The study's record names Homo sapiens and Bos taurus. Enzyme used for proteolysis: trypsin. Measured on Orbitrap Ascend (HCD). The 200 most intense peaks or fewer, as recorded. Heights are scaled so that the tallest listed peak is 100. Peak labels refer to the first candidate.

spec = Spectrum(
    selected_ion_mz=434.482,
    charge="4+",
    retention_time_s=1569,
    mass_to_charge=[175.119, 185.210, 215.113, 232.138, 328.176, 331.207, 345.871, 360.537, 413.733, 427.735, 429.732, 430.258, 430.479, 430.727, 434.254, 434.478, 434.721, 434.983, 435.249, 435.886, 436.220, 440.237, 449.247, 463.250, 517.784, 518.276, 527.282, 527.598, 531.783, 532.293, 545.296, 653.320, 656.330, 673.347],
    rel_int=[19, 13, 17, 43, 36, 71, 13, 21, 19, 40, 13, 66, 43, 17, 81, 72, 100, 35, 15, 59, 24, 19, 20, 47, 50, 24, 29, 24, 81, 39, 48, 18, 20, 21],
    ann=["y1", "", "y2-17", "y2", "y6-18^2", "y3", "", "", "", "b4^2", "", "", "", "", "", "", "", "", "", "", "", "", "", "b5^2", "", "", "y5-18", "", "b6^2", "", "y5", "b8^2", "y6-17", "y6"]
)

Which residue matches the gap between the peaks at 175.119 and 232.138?
Taking the difference yields 57.019, in agreement with glycine (G), residue mass 57.021.

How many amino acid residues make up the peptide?
12 residues in total.

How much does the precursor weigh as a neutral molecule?
1733.899 Da. Working: subtract the proton mass 1.00728 from the m/z, then multiply by 4.

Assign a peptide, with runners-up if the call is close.
[+304.2071]-YRTEAHQDVVGR
Match probability: 0.99
Alternatives: n/a

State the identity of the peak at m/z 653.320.
Identity of m/z 653.320: b8^2 - the first 8 residues (YRTEAHQD), charge 2+.

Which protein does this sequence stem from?
RNA cytidine acetyltransferase (NAT10, Q9H0A0, Homo sapiens), residues 171 to 182; it is shared, with other genes numbering 1.